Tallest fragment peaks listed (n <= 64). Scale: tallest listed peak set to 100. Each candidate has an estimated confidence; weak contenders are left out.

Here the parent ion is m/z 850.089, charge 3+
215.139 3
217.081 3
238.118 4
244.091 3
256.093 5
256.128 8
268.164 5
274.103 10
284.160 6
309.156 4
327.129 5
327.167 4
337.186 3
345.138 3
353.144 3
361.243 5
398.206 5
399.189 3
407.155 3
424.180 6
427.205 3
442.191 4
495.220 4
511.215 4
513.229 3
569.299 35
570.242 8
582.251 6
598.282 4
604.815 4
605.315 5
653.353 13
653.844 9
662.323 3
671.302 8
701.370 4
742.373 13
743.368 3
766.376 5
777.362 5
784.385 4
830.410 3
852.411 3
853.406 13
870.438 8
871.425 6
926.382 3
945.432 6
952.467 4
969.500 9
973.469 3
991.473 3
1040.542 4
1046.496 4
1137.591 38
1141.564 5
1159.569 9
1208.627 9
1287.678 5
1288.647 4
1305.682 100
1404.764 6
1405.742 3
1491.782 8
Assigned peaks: 361.243 [y3 +TIK], 605.315 [y5 +ED], 742.373 [y6 +H], 870.438 [y7 +Q], 969.500 [y8 +V], 1040.542 [y9 +A], 1137.591 [y10 +P], 569.299 [y10²⁺], 1208.627 [y11 +A], 604.815 [y11²⁺], 1305.682 [y12 +P], 1404.764 [y13 +V], 1491.782 [y14 +S], 274.103 [b3 +GDT], 442.191 [b5 +PA], 671.302 [b8 +SAA], 853.406 [y7-NH3], 427.205 [y7-NH3²⁺], 952.467 [y8-NH3], 1287.678 [y12-H2O], 1288.647 [y12-NH3], 256.093 [b3-H2O], 353.144 [b4-H2O], 424.180 [b5-H2O], 511.215 [b6-H2O], 582.251 [b7-H2O], 926.382 [b11-H2O], 215.139 [TL internal], 217.081 [DT internal], 238.118 [PAS-H2O internal], 244.091 [AGD internal], 256.128 [PAS internal], 268.164 [VPA internal], 284.160 [SVP internal], 327.167 [PASA internal], 337.186 [PAPA internal], 345.138 [AGDT internal], 398.206 [PASAA internal], 662.323 [PAVQHE internal]
Peptide matches:
- GDTPASAAGDTLSVPAPAVQHEDTIK - 99%
Modifications: none
Share of listed intensity explained: 75%
Backbone bonds with an ion: 14 of 25
Observed mass: 2547.245 Da
Order taken from the database: G1-T3, P4-A5, S6-A8, G9-L12, E22-D23, T24-K26

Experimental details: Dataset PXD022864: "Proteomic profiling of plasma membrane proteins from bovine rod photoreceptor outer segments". Species listed for the study: Bos taurus and Mus musculus. The sample: material: retina serial section; section number: 3. Proteolytic enzyme: trypsin. Spectra were acquired by HCD fragmentation; the instrument was Q Exactive HF.